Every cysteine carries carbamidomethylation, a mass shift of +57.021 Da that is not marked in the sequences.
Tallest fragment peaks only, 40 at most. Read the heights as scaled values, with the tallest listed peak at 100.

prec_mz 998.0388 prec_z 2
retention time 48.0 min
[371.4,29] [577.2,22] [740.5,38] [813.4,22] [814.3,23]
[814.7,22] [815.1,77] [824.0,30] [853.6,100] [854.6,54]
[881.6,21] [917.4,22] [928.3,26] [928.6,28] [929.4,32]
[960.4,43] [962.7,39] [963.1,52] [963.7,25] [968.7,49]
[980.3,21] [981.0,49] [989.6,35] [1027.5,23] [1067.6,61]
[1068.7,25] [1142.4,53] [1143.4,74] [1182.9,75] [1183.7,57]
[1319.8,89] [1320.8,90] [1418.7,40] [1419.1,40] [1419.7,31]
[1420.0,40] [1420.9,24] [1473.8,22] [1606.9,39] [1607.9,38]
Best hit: AYDQVVHDVDLQKLPVR, 99%
Theoretical neutral mass: 1994.0585 Da | Cleavages seen: 9 of 16 | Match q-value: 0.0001
Annotation: 371.4 (y_3) | 740.5 (y_6) | 853.6 (y_7) | 968.7 (y_8) | 1067.6 (y_9) | 1182.9 (y_10) | 1319.8 (y_11) | 1419.1 (y_12) | 962.7 (y_16++) | 577.2 (b_5) | 813.4 (b_7) | 928.6 (b_8) | 1027.5 (b_9) | 1142.4 (b_10) | 814.7 (y_14-H2O++) | 1606.9 (b_14-H2O) | 854.6 (y_7 isotope) | 1068.7 (y_9 isotope) | 1183.7 (y_10 isotope) | 1320.8 (y_11 isotope) | 1607.9 (b_14-H2O isotope)

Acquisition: The specimen is from Arabidopsis thaliana. Sample details: strain: Col-0; material: seedlings; time: 12 days growth; extract: Strep-Tactin affinity purification of TST-AGO1 complexes. The digest was prepared with trypsin. Mass spectrometer: Orbitrap Fusion. Fragmentation method: CID. Expect fragment mass errors of up to 0.5 m/z.